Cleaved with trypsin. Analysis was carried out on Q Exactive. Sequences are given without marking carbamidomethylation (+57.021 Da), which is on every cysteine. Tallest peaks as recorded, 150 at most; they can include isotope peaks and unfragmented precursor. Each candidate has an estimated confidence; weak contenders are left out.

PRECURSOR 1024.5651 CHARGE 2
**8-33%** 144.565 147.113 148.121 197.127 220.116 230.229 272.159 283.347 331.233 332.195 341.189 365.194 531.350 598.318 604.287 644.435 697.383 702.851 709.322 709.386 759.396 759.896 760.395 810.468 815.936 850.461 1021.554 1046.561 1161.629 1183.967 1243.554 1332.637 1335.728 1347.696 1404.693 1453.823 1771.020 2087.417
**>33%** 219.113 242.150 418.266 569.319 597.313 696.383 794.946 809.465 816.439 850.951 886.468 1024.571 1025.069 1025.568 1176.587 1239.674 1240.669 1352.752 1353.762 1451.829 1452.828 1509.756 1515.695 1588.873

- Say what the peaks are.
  [(147.11, "y(1) +K"), (331.23, "y(3) +AI"), (418.27, "y(4) +S"), (531.35, "y(5) +L"), (644.44, "y(6) +L"), (1239.67, "y(11)"), (1352.75, "y(12) +L"), (1451.83, "y(13) +V"), (1588.87, "y(14) +H"), (794.95, "y(14) 2+"), (219.11, "b(2) +AF"), (332.20, "b(3) +L"), (597.31, "b(5) +QH"), (696.38, "b(6) +V"), (809.47, "b(7) +L"), (1404.69, "b(12)"), (702.85, "b(12) 2+"), (759.40, "b(13) 2+ +L"), (815.94, "b(14) 2+ +L"), (1335.73, "y(12)-NH3"), (886.47, "b(16)-NH3 2+"), (569.32, "a(5)"), (1024.57, "precursor 2+"), (272.16, "int LSA"), (365.19, "int QHV"), (598.32, "b(5) isotope"), (697.38, "b(6) isotope"), (759.90, "b(13) 2+ isotope"), (810.47, "b(7) isotope"), (816.44, "b(14) 2+ isotope"), (1025.07, "precursor 2+ isotope"), (1025.57, "precursor 2+ 2nd isotope"), (1240.67, "y(11) isotope"), (1353.76, "y(12) isotope"), (1452.83, "y(13) isotope"), (1453.82, "y(13) 2nd isotope")]

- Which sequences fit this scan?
  AFLQHVLSQHQDLLSAIK
Confidence: very strong, 99%
Further peaks fit a co-eluting peptide: AGIANLYGIAGSTNVTGDQVK, 2+, precursor 1025.03. Ions: b(3) 242.15, b(8) 760.40, y(12) 1176.59, y(15) 1509.76